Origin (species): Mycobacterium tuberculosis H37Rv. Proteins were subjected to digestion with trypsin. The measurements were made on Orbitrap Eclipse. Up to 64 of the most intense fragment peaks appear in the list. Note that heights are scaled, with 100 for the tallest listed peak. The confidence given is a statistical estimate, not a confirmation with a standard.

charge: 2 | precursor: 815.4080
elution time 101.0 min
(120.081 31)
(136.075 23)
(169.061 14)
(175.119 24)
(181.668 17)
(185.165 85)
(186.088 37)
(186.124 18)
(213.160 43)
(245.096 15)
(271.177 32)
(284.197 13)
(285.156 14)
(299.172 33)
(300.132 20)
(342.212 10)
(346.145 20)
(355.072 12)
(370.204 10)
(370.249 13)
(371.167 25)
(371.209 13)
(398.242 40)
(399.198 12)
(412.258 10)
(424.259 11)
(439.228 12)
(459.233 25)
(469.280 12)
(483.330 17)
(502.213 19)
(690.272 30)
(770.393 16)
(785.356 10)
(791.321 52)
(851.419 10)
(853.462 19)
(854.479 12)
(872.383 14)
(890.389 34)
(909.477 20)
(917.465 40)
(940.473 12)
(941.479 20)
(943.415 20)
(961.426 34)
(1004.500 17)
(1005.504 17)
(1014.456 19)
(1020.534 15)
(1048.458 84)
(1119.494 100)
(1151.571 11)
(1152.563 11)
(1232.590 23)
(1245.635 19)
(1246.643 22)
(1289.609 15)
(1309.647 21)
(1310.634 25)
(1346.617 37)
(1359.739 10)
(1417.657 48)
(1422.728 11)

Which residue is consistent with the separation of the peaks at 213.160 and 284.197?
The gap is 71.037, which matches alanine (A), residue mass 71.037.

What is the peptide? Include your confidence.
{"VIAGGIASAVTGMMHGAS": "firm"}

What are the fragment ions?
185.165	a2
186.088	int. AGG
213.160	b2
284.197	b3
299.172	int. IAGG
370.249	a5
371.167	y4
398.242	b5
502.213	y5
690.272	y7
791.321	y8
872.383	y9-H2O
890.389	y9
943.415	y10-H2O
961.426	y10
1048.458	y11
1119.494	y12
1232.590	y13
1289.609	y14
1346.617	y15
1417.657	y16

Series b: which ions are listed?
b2, b3 and b5.